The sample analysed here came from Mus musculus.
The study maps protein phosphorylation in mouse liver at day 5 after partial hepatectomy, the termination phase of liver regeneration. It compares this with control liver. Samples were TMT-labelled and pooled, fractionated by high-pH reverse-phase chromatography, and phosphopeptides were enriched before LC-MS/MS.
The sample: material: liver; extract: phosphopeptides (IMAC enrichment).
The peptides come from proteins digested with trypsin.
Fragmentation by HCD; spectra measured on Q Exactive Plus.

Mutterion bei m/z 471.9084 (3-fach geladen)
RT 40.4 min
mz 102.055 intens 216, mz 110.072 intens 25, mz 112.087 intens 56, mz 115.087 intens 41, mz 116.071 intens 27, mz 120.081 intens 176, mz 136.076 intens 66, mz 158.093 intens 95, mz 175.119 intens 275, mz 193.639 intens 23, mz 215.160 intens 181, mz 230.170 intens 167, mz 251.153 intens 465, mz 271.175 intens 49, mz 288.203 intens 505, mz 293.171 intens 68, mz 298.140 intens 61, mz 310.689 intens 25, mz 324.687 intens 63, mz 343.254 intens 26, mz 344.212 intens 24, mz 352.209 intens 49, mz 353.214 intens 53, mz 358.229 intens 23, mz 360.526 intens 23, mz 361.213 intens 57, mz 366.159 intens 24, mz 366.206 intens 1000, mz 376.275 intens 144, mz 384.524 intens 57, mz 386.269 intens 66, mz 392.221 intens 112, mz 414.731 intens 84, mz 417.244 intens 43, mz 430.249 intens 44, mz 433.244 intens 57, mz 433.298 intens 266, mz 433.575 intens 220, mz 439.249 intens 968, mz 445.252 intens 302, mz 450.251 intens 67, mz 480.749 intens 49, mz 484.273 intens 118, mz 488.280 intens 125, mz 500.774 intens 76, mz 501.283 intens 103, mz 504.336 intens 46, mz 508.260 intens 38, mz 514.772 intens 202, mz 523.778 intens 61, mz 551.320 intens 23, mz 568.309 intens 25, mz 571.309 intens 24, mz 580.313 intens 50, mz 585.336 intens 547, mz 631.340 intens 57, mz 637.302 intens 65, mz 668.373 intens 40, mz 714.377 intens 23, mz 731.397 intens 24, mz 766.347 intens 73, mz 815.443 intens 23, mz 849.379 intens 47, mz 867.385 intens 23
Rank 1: (+229.16)-RDFT(+79.97)PAELR [high]
Elemental formula: C56[13C]4H98N16[15N]O20P | Theoretical neutral mass: 1412.7016 Da | Error: +1.2 ppm | Protein: Membrane-associated progesterone receptor component 1 (Pgrmc1, O55022) | Position in protein: 71-79 | Organism: Mus musculus | Order not shown by the fragments: none
Annotation:
102.055: imm. E
112.087: imm. R-NH3
120.081: imm. F
158.093: y1-NH3
175.119: y1
193.639: b1++
230.170: intact tag
251.153: b2++
271.175: y2-NH3
288.203: y2
293.171: y5++
298.140: PAE internal
324.687: b3++
366.206: b4-H3PO4++
386.269: b1
414.731: b5-H3PO4++
417.244: y3
439.249: prec-H3PO4+++
450.251: b6-H3PO4++
484.273: b2-NH3
488.280: y4
514.772: b7-H3PO4++
568.309: y5-NH3
571.309: b8-H3PO4++
585.336: y5
631.340: b3-NH3
668.373: y6-H3PO4
731.397: b4-H3PO4
766.347: y6
815.443: y7-H3PO4